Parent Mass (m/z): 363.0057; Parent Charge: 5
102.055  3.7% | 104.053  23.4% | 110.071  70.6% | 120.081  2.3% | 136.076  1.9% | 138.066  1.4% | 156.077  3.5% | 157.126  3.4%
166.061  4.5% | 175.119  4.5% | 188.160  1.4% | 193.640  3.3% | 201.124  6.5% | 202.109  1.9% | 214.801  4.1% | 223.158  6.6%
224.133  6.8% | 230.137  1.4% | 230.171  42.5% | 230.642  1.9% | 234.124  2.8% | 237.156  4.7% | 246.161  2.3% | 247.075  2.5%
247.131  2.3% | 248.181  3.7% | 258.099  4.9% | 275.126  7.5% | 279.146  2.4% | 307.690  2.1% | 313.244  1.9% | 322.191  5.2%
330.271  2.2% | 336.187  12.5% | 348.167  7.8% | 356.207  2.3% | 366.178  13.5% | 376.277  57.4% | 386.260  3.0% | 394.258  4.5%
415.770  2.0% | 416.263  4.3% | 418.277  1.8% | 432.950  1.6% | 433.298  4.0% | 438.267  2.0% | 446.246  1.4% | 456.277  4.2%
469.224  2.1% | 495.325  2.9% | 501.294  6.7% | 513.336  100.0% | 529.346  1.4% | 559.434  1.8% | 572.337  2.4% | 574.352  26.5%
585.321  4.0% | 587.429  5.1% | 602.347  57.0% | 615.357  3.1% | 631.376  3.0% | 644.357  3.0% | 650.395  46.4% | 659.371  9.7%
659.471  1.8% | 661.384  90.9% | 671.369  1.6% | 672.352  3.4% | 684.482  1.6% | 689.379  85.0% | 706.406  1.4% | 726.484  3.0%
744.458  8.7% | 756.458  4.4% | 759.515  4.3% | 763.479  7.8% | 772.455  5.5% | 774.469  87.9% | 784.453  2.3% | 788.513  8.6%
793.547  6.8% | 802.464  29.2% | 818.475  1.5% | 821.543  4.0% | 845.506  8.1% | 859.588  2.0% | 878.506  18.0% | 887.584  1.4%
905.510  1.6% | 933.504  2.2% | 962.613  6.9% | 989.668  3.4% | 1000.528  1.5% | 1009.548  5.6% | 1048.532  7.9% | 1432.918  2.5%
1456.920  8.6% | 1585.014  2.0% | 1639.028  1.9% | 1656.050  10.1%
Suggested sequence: [TMT6plex]-RSESLMDIHHK[TMT6plex]
Confidence: 99%
Mods: a TMT 6/10/11-plex tag on the N-terminus and a TMT 6/10/11-plex tag on K11
Molecular formula: C72[13C]8H133N21[15N]2O22S
Precursor error: -0.2 ppm
Intensity explained: 77%
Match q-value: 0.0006
Protein: GPALPP motifs-containing protein 1 (GPALPP1, Q8IXQ4)
Position in protein: 272-282
Neutral mass: 1809.992 Da
Order not fixed by the main ion series: none
Annotation:
mz,ion
376.277,y(1)
513.336,y(2)
650.395,y(3)
763.479,y(4)
878.506,y(5)
1009.548,y(6)
193.640,b(1)²⁺
237.156,b(2)²⁺
602.347,b(3)
689.379,b(4)
802.464,b(5)
933.504,b(6)
1048.532,b(7)
495.325,y(2)-H2O
456.277,b(2)-NH3
585.321,b(3)-NH3
671.369,b(4)-H2O
672.352,b(4)-NH3
336.187,b(4)-H2O²⁺
784.453,b(5)-H2O
574.352,a(3)
661.384,a(4)
774.469,a(5)
905.510,a(6)
201.124,internal-SL
247.075,internal-MD
247.131,internal-HH-CO
275.126,internal-HH
366.178,internal-DIH
102.055,imm(E)
104.053,imm(M)
110.071,imm(H)
230.171,cleaved tag

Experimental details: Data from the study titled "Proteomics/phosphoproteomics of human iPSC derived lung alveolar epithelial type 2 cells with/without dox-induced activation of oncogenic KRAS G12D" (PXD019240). Sample: Homo sapiens. Sample details: strain: iPSC line with NKX2-1 GFP and SFTPC tdTomato reporters; material: iPSC-derived alveolar epithelial type 2 cells; genotype: doxycycline-inducible KRAS G12D in AAVS1; extract: whole proteome; tmt mix: doxycycline vs vehicle. The protease here was trypsin. The spectra were recorded on Q Exactive HF-X. Charge deconvolution was applied to those fragments whose charge was readable.